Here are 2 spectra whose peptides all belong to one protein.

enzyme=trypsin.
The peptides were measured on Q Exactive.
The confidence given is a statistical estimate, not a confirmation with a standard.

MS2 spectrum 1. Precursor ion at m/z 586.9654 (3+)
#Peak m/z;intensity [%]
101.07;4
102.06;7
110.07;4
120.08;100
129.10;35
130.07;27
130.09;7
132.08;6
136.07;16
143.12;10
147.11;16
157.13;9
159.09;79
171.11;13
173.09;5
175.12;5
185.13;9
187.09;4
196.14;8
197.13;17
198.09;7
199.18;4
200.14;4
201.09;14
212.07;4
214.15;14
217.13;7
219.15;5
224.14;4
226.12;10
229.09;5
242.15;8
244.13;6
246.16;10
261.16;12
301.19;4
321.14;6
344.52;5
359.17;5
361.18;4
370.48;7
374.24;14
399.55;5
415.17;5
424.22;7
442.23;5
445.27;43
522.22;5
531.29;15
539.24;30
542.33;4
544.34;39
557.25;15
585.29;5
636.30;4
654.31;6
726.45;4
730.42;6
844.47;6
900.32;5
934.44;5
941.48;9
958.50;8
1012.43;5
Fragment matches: 147.11 y1; 261.16 y2; 374.24 y3; 445.27 y4; 544.34 y5; 730.42 y6; 844.47 y7; 958.50 y8; 242.15 b2; 442.23 b4; 557.25 b5; 654.31 b6; 129.10 y1-18; 130.09 y1-17; 244.13 y2-17; 941.48 y8-17; 224.14 b2-18; 424.22 b4-18; 539.24 b5-18; 636.30 b6-18; 1012.43 b9-17; 101.07 a1; 214.15 a2; 143.12 internal-VA-28; 157.13 internal-LA-28; 171.11 internal-VA; 173.09 internal-AE-28; 185.13 internal-LA; 201.09 internal-AE; 229.09 internal-NN; 359.17 internal-PFN; 415.17 internal-NNW; 102.06 imm(E); 120.08 imm(F); 159.09 imm(W)
Assignment: QLAEDPFNNWVALNK (99%)

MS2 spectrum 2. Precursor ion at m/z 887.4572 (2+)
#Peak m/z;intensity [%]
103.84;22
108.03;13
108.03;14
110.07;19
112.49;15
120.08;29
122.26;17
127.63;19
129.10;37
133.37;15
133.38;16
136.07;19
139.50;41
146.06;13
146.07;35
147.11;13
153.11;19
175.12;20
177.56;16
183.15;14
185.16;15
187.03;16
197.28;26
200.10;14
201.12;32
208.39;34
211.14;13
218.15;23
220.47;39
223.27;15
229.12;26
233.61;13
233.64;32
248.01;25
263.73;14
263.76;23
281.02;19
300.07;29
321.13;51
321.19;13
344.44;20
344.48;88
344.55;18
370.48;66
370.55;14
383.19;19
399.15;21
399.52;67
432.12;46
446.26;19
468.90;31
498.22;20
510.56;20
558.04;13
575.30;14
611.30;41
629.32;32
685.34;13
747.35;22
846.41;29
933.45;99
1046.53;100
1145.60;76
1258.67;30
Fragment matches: 147.11 y1; 218.15 y2; 446.26 y4; 575.30 y5; 747.35 y7; 846.41 y8; 933.45 y9; 1046.53 y10; 1145.60 y11; 1258.67 y12; 229.12 b2; 129.10 y1-18; 498.22 b5-18; 611.30 b6-18; 201.12 a2
Assignment: VEDATLVLSVGDEVEAK (99%)

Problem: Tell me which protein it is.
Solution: Small ribosomal subunit protein bS1 (rpsA, P0AG69, Escherichia coli).

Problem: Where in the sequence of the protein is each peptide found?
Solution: QLAEDPFNNWVALNK (435-449), VEDATLVLSVGDEVEAK (488-504).

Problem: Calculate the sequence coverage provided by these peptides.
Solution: In residues: 32 of 557, or 6%.